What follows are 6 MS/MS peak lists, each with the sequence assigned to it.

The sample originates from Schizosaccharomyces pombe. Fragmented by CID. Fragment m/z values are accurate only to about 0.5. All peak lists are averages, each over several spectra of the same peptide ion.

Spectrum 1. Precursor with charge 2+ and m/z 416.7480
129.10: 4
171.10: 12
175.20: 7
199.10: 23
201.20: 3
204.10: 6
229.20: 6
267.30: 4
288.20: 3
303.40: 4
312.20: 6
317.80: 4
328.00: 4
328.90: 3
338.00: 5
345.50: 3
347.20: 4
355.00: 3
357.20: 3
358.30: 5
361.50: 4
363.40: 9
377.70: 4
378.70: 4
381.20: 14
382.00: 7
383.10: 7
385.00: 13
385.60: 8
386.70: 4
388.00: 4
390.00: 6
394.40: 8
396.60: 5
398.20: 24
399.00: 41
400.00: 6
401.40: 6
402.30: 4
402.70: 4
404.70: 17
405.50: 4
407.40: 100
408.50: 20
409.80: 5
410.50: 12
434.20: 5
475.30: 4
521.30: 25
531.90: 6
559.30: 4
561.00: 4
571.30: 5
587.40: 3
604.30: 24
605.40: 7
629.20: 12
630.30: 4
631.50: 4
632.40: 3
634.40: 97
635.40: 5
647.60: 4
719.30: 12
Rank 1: VVISSTAR
Estimated confidence: 99%
Competing matches: none
Peak annotations:
129.10: 4 (n/a)
171.10: 12 (a_2)
175.20: 7 (y_1)
199.10: 23 (b_2)
201.20: 3 (n/a)
204.10: 6 (n/a)
229.20: 6 (y_2-NH3)
267.30: 4 (n/a)
288.20: 3 (n/a)
303.40: 4 (n/a)
312.20: 6 (b_3)
317.80: 4 (n/a)
328.00: 4 (n/a)
328.90: 3 (n/a)
338.00: 5 (n/a)
345.50: 3 (n/a)
347.20: 4 (y_3)
355.00: 3 (n/a)
357.20: 3 (n/a)
358.30: 5 (n/a)
361.50: 4 (n/a)
363.40: 9 (n/a)
377.70: 4 (n/a)
378.70: 4 (n/a)
381.20: 14 (b_4-H2O)
382.00: 7 (n/a)
383.10: 7 (n/a)
385.00: 13 (n/a)
385.60: 8 (n/a)
386.70: 4 (n/a)
388.00: 4 (n/a)
390.00: 6 (n/a)
394.40: 8 (n/a)
396.60: 5 (n/a)
398.20: 24 (n/a)
399.00: 41 (b_4)
400.00: 6 (b_4 13C)
401.40: 6 (n/a)
402.30: 4 (n/a)
402.70: 4 (n/a)
404.70: 17 (n/a)
405.50: 4 (n/a)
407.40: 100 (precursor-H2O^2)
408.50: 20 (n/a)
409.80: 5 (n/a)
410.50: 12 (n/a)
434.20: 5 (y_4)
475.30: 4 (n/a)
521.30: 25 (y_5)
531.90: 6 (n/a)
559.30: 4 (n/a)
561.00: 4 (n/a)
571.30: 5 (n/a)
587.40: 3 (b_6)
604.30: 24 (n/a)
605.40: 7 (n/a)
629.20: 12 (n/a)
630.30: 4 (n/a)
631.50: 4 (n/a)
632.40: 3 (n/a)
634.40: 97 (y_6)
635.40: 5 (y_6 13C)
647.60: 4 (n/a)
719.30: 12 (n/a)

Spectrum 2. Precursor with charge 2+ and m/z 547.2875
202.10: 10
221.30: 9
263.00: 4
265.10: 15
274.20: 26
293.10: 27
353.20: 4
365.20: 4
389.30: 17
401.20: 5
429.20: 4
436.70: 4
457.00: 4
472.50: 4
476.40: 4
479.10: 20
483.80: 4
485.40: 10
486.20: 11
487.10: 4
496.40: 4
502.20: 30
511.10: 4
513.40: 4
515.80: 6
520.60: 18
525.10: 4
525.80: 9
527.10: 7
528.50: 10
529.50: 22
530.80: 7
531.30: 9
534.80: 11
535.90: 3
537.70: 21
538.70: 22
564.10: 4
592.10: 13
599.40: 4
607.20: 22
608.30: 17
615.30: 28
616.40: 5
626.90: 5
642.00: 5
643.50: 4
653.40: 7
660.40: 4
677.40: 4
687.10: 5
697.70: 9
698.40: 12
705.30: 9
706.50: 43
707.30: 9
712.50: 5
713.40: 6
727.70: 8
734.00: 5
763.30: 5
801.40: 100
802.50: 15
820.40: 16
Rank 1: YEWLLDVR
Estimated confidence: 99%
Competing matches: none
Peak annotations:
202.10: 10 (n/a)
221.30: 9 (n/a)
263.00: 4 (n/a)
265.10: 15 (a_2)
274.20: 26 (y_2)
293.10: 27 (b_2)
353.20: 4 (n/a)
365.20: 4 (n/a)
389.30: 17 (y_3)
401.20: 5 (y_6^2)
429.20: 4 (n/a)
436.70: 4 (n/a)
457.00: 4 (n/a)
472.50: 4 (n/a)
476.40: 4 (n/a)
479.10: 20 (b_3)
483.80: 4 (n/a)
485.40: 10 (n/a)
486.20: 11 (n/a)
487.10: 4 (n/a)
496.40: 4 (n/a)
502.20: 30 (y_4)
511.10: 4 (n/a)
513.40: 4 (n/a)
515.80: 6 (n/a)
520.60: 18 (n/a)
525.10: 4 (n/a)
525.80: 9 (n/a)
527.10: 7 (n/a)
528.50: 10 (n/a)
529.50: 22 (n/a)
530.80: 7 (n/a)
531.30: 9 (n/a)
534.80: 11 (n/a)
535.90: 3 (n/a)
537.70: 21 (n/a)
538.70: 22 (n/a)
564.10: 4 (n/a)
592.10: 13 (b_4)
599.40: 4 (n/a)
607.20: 22 (n/a)
608.30: 17 (n/a)
615.30: 28 (y_5)
616.40: 5 (y_5 13C)
626.90: 5 (n/a)
642.00: 5 (n/a)
643.50: 4 (n/a)
653.40: 7 (n/a)
660.40: 4 (n/a)
677.40: 4 (n/a)
687.10: 5 (n/a)
697.70: 9 (n/a)
698.40: 12 (n/a)
705.30: 9 (b_5)
706.50: 43 (n/a)
707.30: 9 (n/a)
712.50: 5 (n/a)
713.40: 6 (n/a)
727.70: 8 (n/a)
734.00: 5 (n/a)
763.30: 5 (n/a)
801.40: 100 (y_6)
802.50: 15 (y_6 13C)
820.40: 16 (b_6)

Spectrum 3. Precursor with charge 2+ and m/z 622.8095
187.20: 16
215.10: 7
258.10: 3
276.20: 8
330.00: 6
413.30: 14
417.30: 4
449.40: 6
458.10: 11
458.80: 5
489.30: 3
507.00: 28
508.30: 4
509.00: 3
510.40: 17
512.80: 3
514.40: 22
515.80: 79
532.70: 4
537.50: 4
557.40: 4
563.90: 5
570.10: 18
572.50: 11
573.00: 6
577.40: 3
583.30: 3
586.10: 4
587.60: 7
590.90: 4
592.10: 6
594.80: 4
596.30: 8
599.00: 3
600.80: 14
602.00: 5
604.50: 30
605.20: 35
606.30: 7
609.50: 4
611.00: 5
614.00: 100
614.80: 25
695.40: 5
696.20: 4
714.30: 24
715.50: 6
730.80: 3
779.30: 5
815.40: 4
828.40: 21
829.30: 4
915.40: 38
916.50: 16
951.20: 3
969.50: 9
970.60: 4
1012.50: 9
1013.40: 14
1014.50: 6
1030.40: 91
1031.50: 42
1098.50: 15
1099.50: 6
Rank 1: TLDSNSLTHEK
Estimated confidence: 99%
Competing matches: none
Peak annotations:
187.20: 16 (a_2)
215.10: 7 (b_2)
258.10: 3 (y_2-H2O)
276.20: 8 (y_2)
330.00: 6 (b_3)
413.30: 14 (y_3)
417.30: 4 (b_4)
449.40: 6 (n/a)
458.10: 11 (y_8^2)
458.80: 5 (n/a)
489.30: 3 (n/a)
507.00: 28 (y_9-H2O^2)
508.30: 4 (n/a)
509.00: 3 (n/a)
510.40: 17 (n/a)
512.80: 3 (n/a)
514.40: 22 (y_4)
515.80: 79 (y_9^2)
532.70: 4 (n/a)
537.50: 4 (n/a)
557.40: 4 (n/a)
563.90: 5 (n/a)
570.10: 18 (n/a)
572.50: 11 (y_10^2)
573.00: 6 (n/a)
577.40: 3 (n/a)
583.30: 3 (n/a)
586.10: 4 (n/a)
587.60: 7 (n/a)
590.90: 4 (n/a)
592.10: 6 (n/a)
594.80: 4 (n/a)
596.30: 8 (n/a)
599.00: 3 (n/a)
600.80: 14 (n/a)
602.00: 5 (n/a)
604.50: 30 (n/a)
605.20: 35 (n/a)
606.30: 7 (n/a)
609.50: 4 (n/a)
611.00: 5 (n/a)
614.00: 100 (precursor-H2O^2)
614.80: 25 (n/a)
695.40: 5 (n/a)
696.20: 4 (n/a)
714.30: 24 (y_6 or b_7-NH3)
715.50: 6 (n/a)
730.80: 3 (n/a)
779.30: 5 (n/a)
815.40: 4 (b_8-NH3)
828.40: 21 (y_7)
829.30: 4 (y_7 13C)
915.40: 38 (y_8)
916.50: 16 (y_8 13C)
951.20: 3 (n/a)
969.50: 9 (b_9)
970.60: 4 (b_9 13C)
1012.50: 9 (y_9-H2O)
1013.40: 14 (y_9-NH3)
1014.50: 6 (y_9-NH3 13C)
1030.40: 91 (y_9)
1031.50: 42 (y_9 13C)
1098.50: 15 (b_10)
1099.50: 6 (b_10 13C)

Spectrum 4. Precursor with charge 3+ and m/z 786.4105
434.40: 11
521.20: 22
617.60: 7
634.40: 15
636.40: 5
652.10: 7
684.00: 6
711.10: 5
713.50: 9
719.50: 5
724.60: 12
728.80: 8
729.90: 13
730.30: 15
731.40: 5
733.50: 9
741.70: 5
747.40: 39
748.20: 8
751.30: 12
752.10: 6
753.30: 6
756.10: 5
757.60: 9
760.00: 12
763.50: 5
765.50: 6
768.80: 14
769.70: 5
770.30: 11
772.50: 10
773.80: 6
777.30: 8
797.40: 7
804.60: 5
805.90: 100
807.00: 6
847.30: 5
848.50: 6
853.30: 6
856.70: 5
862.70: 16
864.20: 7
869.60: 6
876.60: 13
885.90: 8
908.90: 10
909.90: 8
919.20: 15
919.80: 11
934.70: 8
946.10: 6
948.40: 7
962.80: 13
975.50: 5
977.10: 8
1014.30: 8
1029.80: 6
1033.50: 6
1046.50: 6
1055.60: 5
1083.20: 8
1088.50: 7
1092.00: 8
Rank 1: TVYVGNLPPNTPIDEILSC[Carbamidomethyl]VR
Estimated confidence: 85%
Competing matches: none
Peak annotations:
434.40: 11 (y_3)
521.20: 22 (y_4)
617.60: 7 (n/a)
634.40: 15 (y_5 or b_6)
636.40: 5 (n/a)
652.10: 7 (y_11^2)
684.00: 6 (b_13^2)
711.10: 5 (n/a)
713.50: 9 (n/a)
719.50: 5 (n/a)
724.60: 12 (n/a)
728.80: 8 (n/a)
729.90: 13 (n/a)
730.30: 15 (n/a)
731.40: 5 (n/a)
733.50: 9 (n/a)
741.70: 5 (n/a)
747.40: 39 (y_6 or b_7)
748.20: 8 (n/a)
751.30: 12 (n/a)
752.10: 6 (n/a)
753.30: 6 (n/a)
756.10: 5 (n/a)
757.60: 9 (y_13^2)
760.00: 12 (n/a)
763.50: 5 (n/a)
765.50: 6 (n/a)
768.80: 14 (n/a)
769.70: 5 (n/a)
770.30: 11 (n/a)
772.50: 10 (n/a)
773.80: 6 (n/a)
777.30: 8 (n/a)
797.40: 7 (n/a)
804.60: 5 (n/a)
805.90: 100 (y_14^2 or b_15^2)
807.00: 6 (n/a)
847.30: 5 (n/a)
848.50: 6 (n/a)
853.30: 6 (n/a)
856.70: 5 (n/a)
862.70: 16 (y_15^2 or b_16^2)
864.20: 7 (n/a)
869.60: 6 (n/a)
876.60: 13 (y_7)
885.90: 8 (n/a)
908.90: 10 (n/a)
909.90: 8 (n/a)
919.20: 15 (b_17^2)
919.80: 11 (y_16^2)
934.70: 8 (n/a)
946.10: 6 (n/a)
948.40: 7 (n/a)
962.80: 13 (b_18^2)
975.50: 5 (n/a)
977.10: 8 (n/a)
1014.30: 8 (n/a)
1029.80: 6 (n/a)
1033.50: 6 (n/a)
1046.50: 6 (n/a)
1055.60: 5 (b_10)
1083.20: 8 (b_20-H2O^2)
1088.50: 7 (n/a)
1092.00: 8 (b_20^2)

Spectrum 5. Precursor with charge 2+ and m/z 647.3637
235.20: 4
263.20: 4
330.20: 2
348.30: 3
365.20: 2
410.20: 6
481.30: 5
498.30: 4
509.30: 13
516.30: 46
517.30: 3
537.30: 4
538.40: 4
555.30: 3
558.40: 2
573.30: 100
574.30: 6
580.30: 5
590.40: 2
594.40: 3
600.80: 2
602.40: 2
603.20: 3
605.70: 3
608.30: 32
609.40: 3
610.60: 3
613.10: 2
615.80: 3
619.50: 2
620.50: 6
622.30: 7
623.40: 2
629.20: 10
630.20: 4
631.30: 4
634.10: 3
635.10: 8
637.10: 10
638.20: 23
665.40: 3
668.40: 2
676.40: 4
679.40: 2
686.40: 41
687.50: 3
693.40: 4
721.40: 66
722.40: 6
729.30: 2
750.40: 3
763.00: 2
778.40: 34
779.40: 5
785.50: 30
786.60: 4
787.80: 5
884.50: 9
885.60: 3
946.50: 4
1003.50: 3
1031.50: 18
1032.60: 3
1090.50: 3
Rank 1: YVFVVIGPAGSGK
Estimated confidence: 99%
Competing matches: none
Peak annotations:
235.20: 4 (a_2)
263.20: 4 (b_2)
330.20: 2 (y_4-H2O)
348.30: 3 (y_4)
365.20: 2 (n/a)
410.20: 6 (b_3)
481.30: 5 (a_4)
498.30: 4 (y_6-H2O)
509.30: 13 (b_4)
516.30: 46 (y_6)
517.30: 3 (y_6 13C)
537.30: 4 (n/a)
538.40: 4 (n/a)
555.30: 3 (y_7-H2O)
558.40: 2 (n/a)
573.30: 100 (y_7)
574.30: 6 (y_7 13C)
580.30: 5 (a_5)
590.40: 2 (b_5-H2O)
594.40: 3 (n/a)
600.80: 2 (n/a)
602.40: 2 (n/a)
603.20: 3 (n/a)
605.70: 3 (n/a)
608.30: 32 (b_5)
609.40: 3 (b_5 13C)
610.60: 3 (n/a)
613.10: 2 (n/a)
615.80: 3 (n/a)
619.50: 2 (n/a)
620.50: 6 (n/a)
622.30: 7 (n/a)
623.40: 2 (n/a)
629.20: 10 (n/a)
630.20: 4 (n/a)
631.30: 4 (n/a)
634.10: 3 (n/a)
635.10: 8 (n/a)
637.10: 10 (n/a)
638.20: 23 (precursor-H2O^2)
665.40: 3 (n/a)
668.40: 2 (y_8-H2O)
676.40: 4 (n/a)
679.40: 2 (n/a)
686.40: 41 (y_8)
687.50: 3 (y_8 13C)
693.40: 4 (a_6)
721.40: 66 (b_6)
722.40: 6 (b_6 13C)
729.30: 2 (n/a)
750.40: 3 (a_7)
763.00: 2 (n/a)
778.40: 34 (b_7)
779.40: 5 (b_7 13C)
785.50: 30 (y_9)
786.60: 4 (y_9 13C)
787.80: 5 (n/a)
884.50: 9 (y_10)
885.60: 3 (y_10 13C)
946.50: 4 (b_9)
1003.50: 3 (b_10)
1031.50: 18 (y_11)
1032.60: 3 (y_11 13C)
1090.50: 3 (b_11)

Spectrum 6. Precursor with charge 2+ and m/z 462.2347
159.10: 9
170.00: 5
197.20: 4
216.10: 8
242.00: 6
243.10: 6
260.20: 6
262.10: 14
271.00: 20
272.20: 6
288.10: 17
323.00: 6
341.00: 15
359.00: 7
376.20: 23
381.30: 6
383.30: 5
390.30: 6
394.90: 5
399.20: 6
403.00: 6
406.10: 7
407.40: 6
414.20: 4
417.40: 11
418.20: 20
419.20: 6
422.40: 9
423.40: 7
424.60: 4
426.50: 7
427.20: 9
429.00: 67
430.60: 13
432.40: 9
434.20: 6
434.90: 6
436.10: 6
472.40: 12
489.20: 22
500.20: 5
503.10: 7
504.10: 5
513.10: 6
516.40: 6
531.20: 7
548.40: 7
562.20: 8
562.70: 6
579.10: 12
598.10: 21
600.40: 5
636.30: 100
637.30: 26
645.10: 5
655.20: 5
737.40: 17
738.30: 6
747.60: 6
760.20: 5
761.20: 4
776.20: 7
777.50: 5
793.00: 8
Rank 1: WTFINDK
Estimated confidence: 99%
Competing matches: none
Peak annotations:
159.10: 9 (n/a)
170.00: 5 (n/a)
197.20: 4 (n/a)
216.10: 8 (n/a)
242.00: 6 (n/a)
243.10: 6 (n/a)
260.20: 6 (a_2)
262.10: 14 (y_2)
271.00: 20 (n/a)
272.20: 6 (n/a)
288.10: 17 (b_2)
323.00: 6 (n/a)
341.00: 15 (n/a)
359.00: 7 (n/a)
376.20: 23 (y_3)
381.30: 6 (n/a)
383.30: 5 (n/a)
390.30: 6 (n/a)
394.90: 5 (n/a)
399.20: 6 (n/a)
403.00: 6 (n/a)
406.10: 7 (n/a)
407.40: 6 (n/a)
414.20: 4 (n/a)
417.40: 11 (n/a)
418.20: 20 (n/a)
419.20: 6 (n/a)
422.40: 9 (n/a)
423.40: 7 (n/a)
424.60: 4 (n/a)
426.50: 7 (n/a)
427.20: 9 (n/a)
429.00: 67 (n/a)
430.60: 13 (n/a)
432.40: 9 (n/a)
434.20: 6 (n/a)
434.90: 6 (n/a)
436.10: 6 (n/a)
472.40: 12 (n/a)
489.20: 22 (y_4)
500.20: 5 (n/a)
503.10: 7 (n/a)
504.10: 5 (n/a)
513.10: 6 (n/a)
516.40: 6 (n/a)
531.20: 7 (n/a)
548.40: 7 (b_4)
562.20: 8 (n/a)
562.70: 6 (n/a)
579.10: 12 (n/a)
598.10: 21 (n/a)
600.40: 5 (n/a)
636.30: 100 (y_5)
637.30: 26 (y_5 13C)
645.10: 5 (n/a)
655.20: 5 (n/a)
737.40: 17 (y_6)
738.30: 6 (y_6 13C)
747.60: 6 (n/a)
760.20: 5 (n/a)
761.20: 4 (n/a)
776.20: 7 (n/a)
777.50: 5 (n/a)
793.00: 8 (n/a)